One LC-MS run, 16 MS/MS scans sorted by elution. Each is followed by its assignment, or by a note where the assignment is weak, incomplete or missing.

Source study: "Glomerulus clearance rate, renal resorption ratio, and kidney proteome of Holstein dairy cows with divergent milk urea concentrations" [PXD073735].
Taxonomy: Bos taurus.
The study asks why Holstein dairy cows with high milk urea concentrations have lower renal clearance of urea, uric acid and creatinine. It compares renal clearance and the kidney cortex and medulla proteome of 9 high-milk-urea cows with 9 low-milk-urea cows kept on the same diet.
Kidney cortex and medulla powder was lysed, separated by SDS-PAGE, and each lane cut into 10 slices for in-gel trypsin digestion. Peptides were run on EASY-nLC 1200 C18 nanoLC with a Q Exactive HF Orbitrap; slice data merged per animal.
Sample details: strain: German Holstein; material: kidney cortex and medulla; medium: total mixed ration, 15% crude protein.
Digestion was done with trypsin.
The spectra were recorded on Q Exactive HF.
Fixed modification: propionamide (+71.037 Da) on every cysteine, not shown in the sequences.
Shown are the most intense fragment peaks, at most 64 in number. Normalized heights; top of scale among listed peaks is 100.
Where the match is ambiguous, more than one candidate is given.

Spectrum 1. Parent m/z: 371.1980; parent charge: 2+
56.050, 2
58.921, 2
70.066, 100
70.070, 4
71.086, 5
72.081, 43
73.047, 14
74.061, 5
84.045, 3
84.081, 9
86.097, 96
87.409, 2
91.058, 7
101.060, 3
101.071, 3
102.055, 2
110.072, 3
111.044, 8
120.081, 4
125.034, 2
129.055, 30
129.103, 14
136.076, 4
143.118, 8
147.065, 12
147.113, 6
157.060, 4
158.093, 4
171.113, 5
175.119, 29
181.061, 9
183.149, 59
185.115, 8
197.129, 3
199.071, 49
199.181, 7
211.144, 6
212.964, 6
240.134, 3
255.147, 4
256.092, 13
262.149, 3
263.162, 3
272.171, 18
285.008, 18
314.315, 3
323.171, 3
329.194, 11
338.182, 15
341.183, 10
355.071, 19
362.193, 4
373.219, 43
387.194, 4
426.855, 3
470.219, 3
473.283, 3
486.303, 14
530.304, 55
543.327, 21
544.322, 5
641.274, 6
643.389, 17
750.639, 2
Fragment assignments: 70.066 immonium P; 74.061 a1+; 86.097 immonium L/I; 143.118 internal GI-CO; 158.093 y1-NH3+; 171.113 internal GI; 175.119 y1+; 181.061 b2-H2O+; 199.071 b2+; 255.147 y2-NH3+; 256.092 b3+; 263.162 y5-H2O++; 272.171 y2+; 362.193 p-H2O++; 373.219 y3+; 470.219 b5+; 486.303 y4+; 543.327 y5+
Putative peptide: TN(-nh3)GITPR [70%]; else something else [30%]

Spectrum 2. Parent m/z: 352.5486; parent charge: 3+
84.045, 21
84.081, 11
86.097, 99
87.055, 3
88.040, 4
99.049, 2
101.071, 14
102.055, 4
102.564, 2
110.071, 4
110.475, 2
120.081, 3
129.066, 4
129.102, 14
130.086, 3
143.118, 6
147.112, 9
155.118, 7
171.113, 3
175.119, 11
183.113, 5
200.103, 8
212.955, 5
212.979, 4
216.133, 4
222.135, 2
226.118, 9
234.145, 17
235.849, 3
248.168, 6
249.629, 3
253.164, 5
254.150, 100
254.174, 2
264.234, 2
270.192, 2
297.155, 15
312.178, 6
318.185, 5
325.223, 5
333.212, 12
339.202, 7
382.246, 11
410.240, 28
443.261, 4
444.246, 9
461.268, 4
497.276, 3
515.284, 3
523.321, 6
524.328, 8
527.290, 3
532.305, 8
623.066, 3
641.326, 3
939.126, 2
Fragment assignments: 84.045 immonium Q-NH3; 84.081 immonium K-NH3; 86.097 immonium L/I; 101.071 immonium Q; 129.102 y1-H2O+; 130.086 y1-NH3+; 147.112 y1+; 216.133 y2-H2O+; 222.135 y4-H2O++; 234.145 y2+; 297.155 internal PQA; 333.212 y3+; 339.202 b3+; 382.246 a4+; 410.240 b4+; 443.261 y4-H2O+; 444.246 y4-NH3+; 461.268 y4+; 515.284 y5-NH3+; 523.321 b5+; 524.328 b5+ 13C; 532.305 y5+
Putative peptide: IPQAIAQVSK via the M+1 peak [99%]
Molecular formula: C47H83N13O14
Intensity explained: 56%

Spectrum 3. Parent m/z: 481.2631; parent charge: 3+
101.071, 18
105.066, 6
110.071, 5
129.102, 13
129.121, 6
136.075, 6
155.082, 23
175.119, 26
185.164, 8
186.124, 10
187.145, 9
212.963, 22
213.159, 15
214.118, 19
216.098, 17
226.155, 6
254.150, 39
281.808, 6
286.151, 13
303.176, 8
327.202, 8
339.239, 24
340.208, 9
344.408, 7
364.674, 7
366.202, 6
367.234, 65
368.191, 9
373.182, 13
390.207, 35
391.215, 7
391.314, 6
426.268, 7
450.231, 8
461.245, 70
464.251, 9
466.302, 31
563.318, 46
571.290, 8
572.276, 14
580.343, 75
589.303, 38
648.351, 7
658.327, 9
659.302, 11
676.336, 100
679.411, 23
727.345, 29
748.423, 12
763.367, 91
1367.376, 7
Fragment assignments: 101.071 immonium Q; 155.082 b2+; 175.119 y1+; 185.164 internal VI-CO; 186.124 internal VN-CO; 213.159 internal VI; 214.118 internal VN; 216.098 internal SQ; 226.155 a3+; 254.150 b3+; 286.151 y2-NH3+; 303.176 y2+; 327.202 internal IVN; 339.239 a4+; 367.234 b4+; 373.182 y3-NH3+; 390.207 y3+; 426.268 internal VIVN; 461.245 y4+; 466.302 b5+; 563.318 b6-NH3+; 571.290 y5-H2O+; 572.276 y5-NH3+; 580.343 b6+; 589.303 y5+; 658.327 y6-H2O+; 659.302 y6-NH3+; 676.336 y6+; 679.411 b7+; 763.367 y7+
Putative peptide: PGVIVNVSSQASQR [99%]
Molecular formula: C60H104N20O21
Intensity explained: 82%

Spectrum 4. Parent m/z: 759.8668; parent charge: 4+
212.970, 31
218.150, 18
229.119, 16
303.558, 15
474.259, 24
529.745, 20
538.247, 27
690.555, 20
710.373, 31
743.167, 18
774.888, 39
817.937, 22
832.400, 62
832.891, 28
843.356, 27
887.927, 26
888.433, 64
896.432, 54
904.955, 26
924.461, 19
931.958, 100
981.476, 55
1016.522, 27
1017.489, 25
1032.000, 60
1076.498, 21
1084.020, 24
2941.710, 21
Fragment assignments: 218.150 y2+; 538.247 b10++; 710.373 y13++; 774.888 y14++; 832.400 y15++; 843.356 b8-H2O+; 887.927 y16-NH3++; 896.432 y16++; 931.958 y17++; 981.476 y18++; 1032.000 y19++; 1076.498 y10-NH3+
Putative peptide: DDKGTEQSITVAQDEGIRP(ox)NTTM(ox)EGLAK [35%]; else something else [65%]

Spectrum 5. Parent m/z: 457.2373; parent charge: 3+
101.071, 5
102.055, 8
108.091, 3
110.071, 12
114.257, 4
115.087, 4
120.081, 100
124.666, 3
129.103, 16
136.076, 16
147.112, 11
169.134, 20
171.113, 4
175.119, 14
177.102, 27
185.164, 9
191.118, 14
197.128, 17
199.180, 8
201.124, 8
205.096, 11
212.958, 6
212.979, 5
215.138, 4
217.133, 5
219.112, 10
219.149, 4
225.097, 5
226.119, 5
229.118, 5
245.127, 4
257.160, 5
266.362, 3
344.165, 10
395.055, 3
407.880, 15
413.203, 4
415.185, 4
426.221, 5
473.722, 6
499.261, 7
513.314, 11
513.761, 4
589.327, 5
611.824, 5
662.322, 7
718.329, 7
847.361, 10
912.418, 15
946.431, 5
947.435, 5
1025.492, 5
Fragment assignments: 101.071 immonium Q; 110.071 immonium H; 120.081 immonium F; 129.103 y1-H2O+; 136.076 immonium Y; 147.112 y1+; 217.133 a2+; 245.127 b2+; 407.880 y10+++; 413.203 y6++; 499.261 y4+; 662.322 y5+; 912.418 y7+; 1025.492 y8+
Putative peptide: FPVLSYYHQSK via the M+1 peak [95%]
Molecular formula: C66H93N15O17
Intensity explained: 44%

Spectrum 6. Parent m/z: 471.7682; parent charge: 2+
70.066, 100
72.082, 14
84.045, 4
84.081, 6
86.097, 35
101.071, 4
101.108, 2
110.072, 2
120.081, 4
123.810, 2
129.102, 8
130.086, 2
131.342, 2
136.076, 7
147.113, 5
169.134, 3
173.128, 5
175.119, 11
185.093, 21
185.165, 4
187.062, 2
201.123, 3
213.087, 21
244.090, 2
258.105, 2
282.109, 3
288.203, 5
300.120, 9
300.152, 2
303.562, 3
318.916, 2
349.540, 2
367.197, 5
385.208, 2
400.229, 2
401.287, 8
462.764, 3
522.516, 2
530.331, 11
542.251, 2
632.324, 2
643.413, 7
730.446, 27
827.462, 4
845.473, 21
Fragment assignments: 70.066 immonium P; 84.045 immonium E-H2O; 86.097 immonium L/I; 173.128 internal SL-CO; 175.119 y1+; 185.093 a2+; 201.123 internal SL; 213.087 b2+; 282.109 b3-H2O+; 288.203 y2+; 300.120 b3+; 401.287 y3+; 462.764 p-H2O++; 530.331 y4+; 542.251 b5+; 643.413 y5+; 730.446 y6+; 827.462 y7-H2O+; 845.473 y7+
Putative peptide: PDSLELIR [99%]
Molecular formula: C41H71N11O14
Intensity explained: 76%

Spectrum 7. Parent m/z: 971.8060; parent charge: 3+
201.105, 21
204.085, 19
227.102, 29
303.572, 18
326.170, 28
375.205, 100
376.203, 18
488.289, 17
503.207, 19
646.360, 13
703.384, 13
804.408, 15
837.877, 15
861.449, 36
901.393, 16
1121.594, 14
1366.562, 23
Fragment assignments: 227.102 internal PE; 326.170 internal PEV; 375.205 y3+; 488.289 y4+; 503.207 b5+; 646.360 y6+; 703.384 y7+; 861.449 y9+; 901.393 b9+; 1121.594 y11+; 1366.562 b13+
Putative peptide: TAQDSPEATSSQYPEVVFLGTGSAIPMK via the M+2 peak [90%]
Molecular formula: C127H199N31O45S
Intensity explained: 75%

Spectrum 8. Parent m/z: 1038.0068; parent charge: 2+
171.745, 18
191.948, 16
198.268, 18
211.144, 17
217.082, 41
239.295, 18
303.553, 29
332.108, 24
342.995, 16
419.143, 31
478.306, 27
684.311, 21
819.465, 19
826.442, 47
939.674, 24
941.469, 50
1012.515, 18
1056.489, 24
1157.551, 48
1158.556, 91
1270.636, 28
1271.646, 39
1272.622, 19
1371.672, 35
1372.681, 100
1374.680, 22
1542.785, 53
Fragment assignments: 217.082 b2+; 332.108 b3+; 419.143 b4+; 478.306 y4+; 684.311 b7-H2O+; 826.442 y8+; 941.469 y9+; 1056.489 y10+; 1157.551 y11+; 1158.556 y11+ 13C; 1270.636 y12+; 1271.646 y12+ 13C; 1371.672 y13+; 1372.681 y13+ 13C
Putative peptide: SEDSLGLTITDN(deam)GAGYAFIK via the M+2 peak [70%]; else something else [30%]

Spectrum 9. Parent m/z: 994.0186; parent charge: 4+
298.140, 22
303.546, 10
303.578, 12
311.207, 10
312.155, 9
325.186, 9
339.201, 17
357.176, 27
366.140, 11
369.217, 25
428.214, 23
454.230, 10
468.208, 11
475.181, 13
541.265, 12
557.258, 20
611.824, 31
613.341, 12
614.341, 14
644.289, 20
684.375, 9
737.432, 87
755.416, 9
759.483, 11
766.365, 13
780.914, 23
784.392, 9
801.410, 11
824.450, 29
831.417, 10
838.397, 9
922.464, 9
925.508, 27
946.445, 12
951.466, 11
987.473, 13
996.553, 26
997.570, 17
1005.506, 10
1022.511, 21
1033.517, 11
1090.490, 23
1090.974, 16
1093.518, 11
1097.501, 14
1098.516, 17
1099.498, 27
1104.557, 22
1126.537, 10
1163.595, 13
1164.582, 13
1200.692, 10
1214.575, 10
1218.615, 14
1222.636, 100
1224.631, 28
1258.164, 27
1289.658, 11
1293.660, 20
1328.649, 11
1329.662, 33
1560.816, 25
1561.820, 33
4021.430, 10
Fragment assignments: 298.140 internal APE; 325.186 internal PVQ; 339.201 internal PLAG; 357.176 b3+; 369.217 y7++; 428.214 b4+; 454.230 internal PVQE; 557.258 b5+; 611.824 y12++; 644.289 b6+; 737.432 y7+; 780.914 y16++; 824.450 y8+; 838.397 b8+; 925.508 y9+; 951.466 b9+; 996.553 y10+; 1005.506 b10-NH3+; 1022.511 b10+; 1163.595 y23++; 1218.615 y25-H2O++; 1222.636 y12+; 1289.658 b13+; 1293.660 y13+; 1560.816 y16+; 1561.820 y16+ 13C
Putative peptide: DLQAESPPLAGPLLN(deam)GAPVQESPQPGLAPEATSPPASPLR via the M+2 peak [70%]; else DLQAESPPLAGPLLNGAPVQESPQPGLAPEATSPPASPLR via the M+3 peak [20%]
The 1 Da shift has two readings: isotope or deamidation.

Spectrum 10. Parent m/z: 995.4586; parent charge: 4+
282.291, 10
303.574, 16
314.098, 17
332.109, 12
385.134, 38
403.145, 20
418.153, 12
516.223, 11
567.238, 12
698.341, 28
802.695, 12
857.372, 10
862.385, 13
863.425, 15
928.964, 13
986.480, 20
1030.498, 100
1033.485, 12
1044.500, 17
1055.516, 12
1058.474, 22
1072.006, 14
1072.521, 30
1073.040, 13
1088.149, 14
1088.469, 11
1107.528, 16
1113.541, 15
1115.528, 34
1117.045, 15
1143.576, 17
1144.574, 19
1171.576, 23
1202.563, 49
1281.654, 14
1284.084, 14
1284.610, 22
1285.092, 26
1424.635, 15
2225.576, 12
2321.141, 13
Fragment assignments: 314.098 b3-H2O+; 332.109 b3+; 385.134 b4-H2O+; 403.145 b4+; 516.223 b5+; 698.341 b7-H2O+; 863.425 y16-H2O++; 928.964 y17++; 986.480 y18++; 1030.498 y10+; 1072.006 y20++; 1113.541 b12-H2O+; 1115.528 y21++; 1143.576 y11+; 1144.574 y11+ 13C; 1202.563 y22++; 1284.084 y23++
Putative peptide: DESAITVLTGSGDYYCSGNDLTNFTHLPAGGLEEMAR via the M+3 peak [90%]
Molecular formula: C169H259N45O62S2
Intensity explained: 54%

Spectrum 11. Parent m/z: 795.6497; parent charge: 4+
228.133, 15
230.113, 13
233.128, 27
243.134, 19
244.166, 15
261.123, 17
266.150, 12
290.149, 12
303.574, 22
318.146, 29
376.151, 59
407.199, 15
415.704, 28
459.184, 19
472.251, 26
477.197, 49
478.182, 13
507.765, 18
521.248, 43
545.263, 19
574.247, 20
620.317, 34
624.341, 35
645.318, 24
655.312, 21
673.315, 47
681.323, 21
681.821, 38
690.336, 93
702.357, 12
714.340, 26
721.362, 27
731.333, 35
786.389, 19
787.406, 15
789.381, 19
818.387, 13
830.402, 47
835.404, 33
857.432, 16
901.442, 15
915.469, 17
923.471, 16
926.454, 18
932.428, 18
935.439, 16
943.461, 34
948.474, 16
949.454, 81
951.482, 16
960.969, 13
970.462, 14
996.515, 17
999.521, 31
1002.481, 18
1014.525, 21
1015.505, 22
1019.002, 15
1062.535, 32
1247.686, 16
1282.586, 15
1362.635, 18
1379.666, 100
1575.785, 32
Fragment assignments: 228.133 internal QV; 230.113 internal TQ; 233.128 internal PY-CO; 261.123 internal PY; 318.146 internal PGY; 376.151 internal PYD; 477.197 internal PYDT; 521.248 y4+; 574.247 internal PYDTP; 620.317 y5+; 673.315 internal PYDTPV; 681.323 y12-H2O++; 681.821 y12-NH3++; 690.336 y12++; 721.362 y6+; 731.333 b6+; 818.387 y7-NH3+; 830.402 b7+; 835.404 y7+; 926.454 b8-NH3+; 932.428 y8-NH3+; 949.454 y8+; 996.515 b9-H2O+; 1014.525 b9+; 1062.535 y9+; 1362.635 y12-NH3+; 1379.666 y12+; 1575.785 y14+
Putative peptide: WTDTQVVLALPYDTPVPGYLNNTVNTMR via the M+1 peak [90%]
Molecular formula: C143H220N36O44S
Intensity explained: 59%

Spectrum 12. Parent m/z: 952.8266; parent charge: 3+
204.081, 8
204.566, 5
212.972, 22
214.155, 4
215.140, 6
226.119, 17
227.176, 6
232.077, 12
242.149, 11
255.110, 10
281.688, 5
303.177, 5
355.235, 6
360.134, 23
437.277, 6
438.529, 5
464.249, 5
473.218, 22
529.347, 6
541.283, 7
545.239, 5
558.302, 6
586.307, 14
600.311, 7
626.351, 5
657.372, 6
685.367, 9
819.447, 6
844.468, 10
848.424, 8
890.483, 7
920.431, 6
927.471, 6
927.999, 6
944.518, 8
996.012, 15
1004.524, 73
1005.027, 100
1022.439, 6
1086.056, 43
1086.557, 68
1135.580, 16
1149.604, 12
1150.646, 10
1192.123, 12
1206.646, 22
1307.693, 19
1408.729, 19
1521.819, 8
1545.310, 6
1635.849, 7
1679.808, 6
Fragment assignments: 204.081 a2+; 214.155 internal QL-CO; 215.140 internal LT; 226.119 internal PGA; 227.176 internal LL; 232.077 b2+; 242.149 internal QL; 303.177 y2+; 355.235 internal QLL; 360.134 b3+; 473.218 b4+; 529.347 y4+; 586.307 b5+; 600.311 internal PGAFNL; 657.372 a6+; 685.367 b6+; 844.468 y6+; 848.424 b7+; 927.471 y16++; 996.012 y18-NH3++; 1004.524 y18++; 1005.027 y18++ 13C; 1086.056 y19++; 1086.557 y19++ 13C; 1135.580 y20++; 1149.604 y9+; 1192.123 y21++; 1206.646 y10+; 1307.693 y11+; 1408.729 y12+; 1521.819 y13+; 1635.849 y14+
Putative peptide: GCQLLVYPGAFNLTTGPAHWELLQR via the M+1 peak [99%]
Molecular formula: C131H199N35O35S
Intensity explained: 81%

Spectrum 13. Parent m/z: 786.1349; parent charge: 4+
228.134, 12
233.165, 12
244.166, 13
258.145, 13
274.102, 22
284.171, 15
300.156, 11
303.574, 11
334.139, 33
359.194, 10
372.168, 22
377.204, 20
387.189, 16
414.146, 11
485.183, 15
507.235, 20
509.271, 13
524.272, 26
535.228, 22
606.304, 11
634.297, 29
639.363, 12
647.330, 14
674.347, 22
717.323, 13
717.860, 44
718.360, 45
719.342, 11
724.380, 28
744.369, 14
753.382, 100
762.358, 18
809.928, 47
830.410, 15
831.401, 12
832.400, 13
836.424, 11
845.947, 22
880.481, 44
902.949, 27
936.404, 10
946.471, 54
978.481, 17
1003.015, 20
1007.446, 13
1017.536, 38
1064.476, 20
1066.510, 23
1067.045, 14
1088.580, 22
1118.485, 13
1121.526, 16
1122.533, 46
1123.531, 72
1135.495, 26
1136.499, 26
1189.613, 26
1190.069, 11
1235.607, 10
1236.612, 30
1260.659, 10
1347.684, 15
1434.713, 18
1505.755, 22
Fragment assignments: 228.134 internal VQ; 258.145 y2-H2O+; 274.102 internal SDA; 300.156 internal DAI; 359.194 y3-H2O+; 372.168 b4+; 377.204 y3+; 387.189 internal ALSD; 507.235 a5+; 509.271 y9++; 524.272 y4+; 535.228 b5+; 606.304 a6+; 634.297 b6+; 674.347 y13++; 717.860 y14++; 718.360 y14++ 13C; 724.380 y6+; 744.369 y15-H2O++; 753.382 y15++; 762.358 b7+; 809.928 y16++; 836.424 y17-H2O++; 880.481 y8+; 902.949 y18++; 946.471 y19++; 1003.015 y20++; 1007.446 b10+; 1017.536 y9+; 1064.476 b11+; 1067.045 y22++; 1088.580 y10+; 1118.485 b12-NH3+; 1121.526 b24-H2O++; 1135.495 b12+; 1136.499 b12+ 13C; 1189.613 y11+; 1260.659 y12+; 1347.684 y13+; 1434.713 y14+; 1505.755 y15+
Putative peptide: GAWGYVQGGMGALSDAIASSATAHGVSIFTEK via the M+2 peak [99%]
Molecular formula: C138H211N37O45S
Intensity explained: 69%

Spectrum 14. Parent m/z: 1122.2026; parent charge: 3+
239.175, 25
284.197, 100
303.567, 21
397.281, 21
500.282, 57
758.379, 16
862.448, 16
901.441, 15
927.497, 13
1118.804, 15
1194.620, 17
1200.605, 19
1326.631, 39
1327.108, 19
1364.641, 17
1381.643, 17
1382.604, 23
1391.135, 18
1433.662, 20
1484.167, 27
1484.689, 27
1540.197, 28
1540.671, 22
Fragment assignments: 284.197 b3+; 758.379 b8+; 901.441 y15++; 1540.197 y28++
Putative peptide: ALVGWSSGDGVFCPGGSISNM(ox)YAVNLARYQR via the M+2 peak [20%]; else ALVGWSSGDGVFCPGGSISNM(ox)YAVN(deam)LARYQR via the M+1 peak [10%]; else ALVGWSSGDGVFCPGGSISN(deam)M(ox)YAVNLARYQR via the M+1 peak [10%]; else ALVGWSSGDGVFCP(ox)GGSISNMYAVNLARYQR via the M+2 peak [5%]; else something else [55%]

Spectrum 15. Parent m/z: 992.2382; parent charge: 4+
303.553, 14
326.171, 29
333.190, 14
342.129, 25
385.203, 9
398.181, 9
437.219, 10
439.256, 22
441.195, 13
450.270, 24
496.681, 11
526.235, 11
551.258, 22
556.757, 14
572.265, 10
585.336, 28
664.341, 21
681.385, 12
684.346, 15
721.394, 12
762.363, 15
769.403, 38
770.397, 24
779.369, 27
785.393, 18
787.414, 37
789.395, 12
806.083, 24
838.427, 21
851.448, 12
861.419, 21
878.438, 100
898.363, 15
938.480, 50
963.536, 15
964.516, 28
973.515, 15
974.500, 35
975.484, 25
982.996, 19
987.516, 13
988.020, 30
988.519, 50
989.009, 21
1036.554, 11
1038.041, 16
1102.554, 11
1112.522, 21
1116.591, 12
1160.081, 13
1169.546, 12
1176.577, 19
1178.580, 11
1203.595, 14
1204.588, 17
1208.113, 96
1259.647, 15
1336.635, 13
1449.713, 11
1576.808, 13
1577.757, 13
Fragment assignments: 326.171 b3+; 342.129 internal PDE; 398.181 internal PWN; 439.256 b4+; 450.270 y4+; 721.394 y6+; 789.395 y14++; 806.083 y22+++; 988.519 y18++; 1038.041 y19++; 1102.554 y20++; 1160.081 y21++; 1176.577 y32+++; 1203.595 b11-H2O+; 1259.647 y11-H2O+; 1336.635 b12+; 1449.713 b13+; 1577.757 y14+
Putative peptide: VEPIPWNQAEGDLTPDEVVSLVN(deam)QGLQEGERDFGVK [25%]; else VEPIPWNQAEGDLTPDEVVSLVNQGLQEGERDFGVK via the M+1 peak [15%]; else VEPIPWNQAEGDLTPDEVVSLVNQGLQ(deam)EGERDFGVK [15%]; else VEPIPWNQAEGDLTPDEVVSLVNQ(deam)GLQEGERDFGVK [10%]; else something else [35%]

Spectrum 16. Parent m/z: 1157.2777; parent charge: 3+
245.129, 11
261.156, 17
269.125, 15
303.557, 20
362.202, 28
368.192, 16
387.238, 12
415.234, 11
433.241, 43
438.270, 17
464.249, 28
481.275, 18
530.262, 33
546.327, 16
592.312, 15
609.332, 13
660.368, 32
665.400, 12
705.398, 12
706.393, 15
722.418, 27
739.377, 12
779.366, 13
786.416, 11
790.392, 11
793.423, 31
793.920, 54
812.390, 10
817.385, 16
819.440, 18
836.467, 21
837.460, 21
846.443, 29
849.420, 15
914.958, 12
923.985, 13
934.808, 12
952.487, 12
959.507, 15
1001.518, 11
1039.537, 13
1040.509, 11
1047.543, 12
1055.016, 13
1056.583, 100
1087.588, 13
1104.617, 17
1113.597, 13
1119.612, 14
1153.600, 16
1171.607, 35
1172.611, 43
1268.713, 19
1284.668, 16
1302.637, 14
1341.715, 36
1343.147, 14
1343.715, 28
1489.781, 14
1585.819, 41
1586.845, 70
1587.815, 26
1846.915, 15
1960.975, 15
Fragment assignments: 245.129 internal PF; 261.156 y2+; 269.125 b3+; 362.202 y3+; 368.192 b4+; 415.234 y4-H2O+; 433.241 y4+; 438.270 internal PVLQ; 464.249 b5-NH3+; 481.275 b5+; 530.262 internal PFGID; 546.327 y5+; 592.312 b6-NH3+; 609.332 b6+; 660.368 y6+; 665.400 internal PVLQLN; 705.398 b7-NH3+; 722.418 b7+; 793.423 y14++; 793.920 y14++ 13C; 819.440 b8-NH3+; 836.467 b8+; 846.443 y7+; 914.958 y16-NH3++; 1056.583 y9+; 1153.600 y10-H2O+; 1171.607 y10+; 1172.611 y10+ 13C; 1341.715 y12+; 1343.715 b14-NH3+; 1585.819 y14+
Putative peptide: GNPVLQLNPAVTGVFGGPYPFGIDPIWNIATNK via the M+3 peak [75%]; else GNPVLQLN(deam)PAVTGVFGGPYPFGIDPIWNIATNK via the M+2 peak [20%]
The 1 Da shift has two readings: isotope or deamidation.